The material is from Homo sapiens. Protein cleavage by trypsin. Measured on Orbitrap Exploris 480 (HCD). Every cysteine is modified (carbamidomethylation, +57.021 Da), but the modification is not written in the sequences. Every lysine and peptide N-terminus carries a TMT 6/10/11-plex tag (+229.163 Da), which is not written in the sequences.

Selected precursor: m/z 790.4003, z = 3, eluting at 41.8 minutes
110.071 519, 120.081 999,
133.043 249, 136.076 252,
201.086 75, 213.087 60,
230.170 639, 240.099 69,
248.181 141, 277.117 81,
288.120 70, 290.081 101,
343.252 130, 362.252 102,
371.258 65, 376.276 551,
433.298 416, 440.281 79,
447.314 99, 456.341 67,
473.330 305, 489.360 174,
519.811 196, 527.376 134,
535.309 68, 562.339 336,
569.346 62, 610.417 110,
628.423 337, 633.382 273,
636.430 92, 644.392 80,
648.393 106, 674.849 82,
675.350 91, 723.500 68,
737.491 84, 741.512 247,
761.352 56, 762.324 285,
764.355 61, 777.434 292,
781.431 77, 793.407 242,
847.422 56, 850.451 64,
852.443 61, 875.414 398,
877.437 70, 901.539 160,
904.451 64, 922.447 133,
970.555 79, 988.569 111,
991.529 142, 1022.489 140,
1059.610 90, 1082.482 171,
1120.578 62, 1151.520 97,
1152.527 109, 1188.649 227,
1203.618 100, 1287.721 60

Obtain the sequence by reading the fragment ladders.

A neutral mass of 2368.179 Da follows from the precursor at m/z 790.4003 with charge 3+.

y series from the C-terminal end, starting value H2O + H+ (19.018):
y1 376.276: +357.258 = K(+229.16)
y2 433.298: +57.022 = G
y3 562.339: +129.041 = E
y4 633.382: +71.043 = A
y5 793.407: +160.025 = C(+57.02)
y6 922.447: +129.040 = a gap consistent with E
y7 1082.482: +160.035 = C(+57.02)
Delta (MH+ - last y): 1286.70 = residues left unassigned

b series read N-terminus first; origin at a proton (1.007):
b1 343.252: +342.245 = L/I with the terminal +229.16
b2 456.341: +113.089 = L/I
b3 527.376: +71.035 = A
b4 628.423: +101.047 = T
b5 741.512: +113.089 = L/I
b6 901.539: +160.027 = C(+57.02)
b7 988.569: +87.030 = S
b8 1059.610: +71.041 = A
b9 1188.649: +129.039 = E
b10 1287.721: +99.072 = V

Putting the steps together: LLATLCSAEVC{129.040}CAEGK. This is not a full sequence. I and L are not distinguished.

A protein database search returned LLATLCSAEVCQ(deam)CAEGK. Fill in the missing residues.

Q(deam) accounts for the 129.040 gap (calc. 129.043).
The whole peptide comes to 2368.184 Da, against 2368.179 measured.

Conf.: near certain, 99%
Explained peaks: 133.043: Imm-C(cam); 230.170: cleaved tag; 288.120: internal SAE; 343.252: b1; 376.276: y1; 433.298: y2; 456.341: b2; 527.376: b3; 562.339: y3; 610.417: b4-H2O; 628.423: b4; 633.382: y4; 723.500: b5-H2O; 741.512: b5; 793.407: y5; 901.539: b6; 922.447: y6; 970.555: b7-H2O; 988.569: b7; 1059.610: b8; 1082.482: y7; 1188.649: b9; 1287.721: b10